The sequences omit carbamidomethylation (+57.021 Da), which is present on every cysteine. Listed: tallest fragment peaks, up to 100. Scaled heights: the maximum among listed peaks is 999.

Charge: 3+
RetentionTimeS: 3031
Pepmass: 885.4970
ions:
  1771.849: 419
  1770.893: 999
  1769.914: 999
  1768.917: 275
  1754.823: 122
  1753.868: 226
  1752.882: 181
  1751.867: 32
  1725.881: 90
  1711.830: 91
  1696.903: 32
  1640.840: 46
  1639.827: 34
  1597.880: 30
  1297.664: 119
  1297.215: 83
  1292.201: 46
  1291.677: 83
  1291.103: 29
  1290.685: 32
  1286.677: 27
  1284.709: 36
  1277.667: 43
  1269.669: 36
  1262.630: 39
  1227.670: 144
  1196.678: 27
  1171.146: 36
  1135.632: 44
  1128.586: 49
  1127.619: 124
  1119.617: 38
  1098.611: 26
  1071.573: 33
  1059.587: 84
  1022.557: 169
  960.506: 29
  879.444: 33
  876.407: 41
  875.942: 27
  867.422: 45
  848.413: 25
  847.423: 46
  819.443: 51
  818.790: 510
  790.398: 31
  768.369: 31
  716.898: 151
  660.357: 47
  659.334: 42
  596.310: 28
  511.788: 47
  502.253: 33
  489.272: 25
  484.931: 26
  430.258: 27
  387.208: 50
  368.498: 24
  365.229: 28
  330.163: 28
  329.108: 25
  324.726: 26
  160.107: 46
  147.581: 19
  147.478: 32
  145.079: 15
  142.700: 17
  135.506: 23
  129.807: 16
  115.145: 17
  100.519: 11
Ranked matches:
* TVPSQIM[Oxidation]GLVVVAHALPPPTINEVR - 0.90
Chemical formula: C119H200N32O34S; Calculated monoisotopic mass: 2653.4625 Da; Bonds covered: 10 of 24; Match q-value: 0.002
What each peak is: 1022.557: y9 | 1227.670: y23^2 | 1127.619: z21^2 | 1059.587: c10 | 387.208: z3 | 511.788: y9^2 | 847.423: c8 | 1135.632: y10 | 1119.617: z10 | 1171.146: z22^2 | 790.398: c7 | 960.506: c9

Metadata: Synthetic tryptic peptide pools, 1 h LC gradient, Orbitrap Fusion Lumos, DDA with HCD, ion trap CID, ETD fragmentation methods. Conditions of this sample: run type: standard; material: synthetic tryptic peptide pool. Note that fragmentation was by EThcD. The peptides are synthetic standards.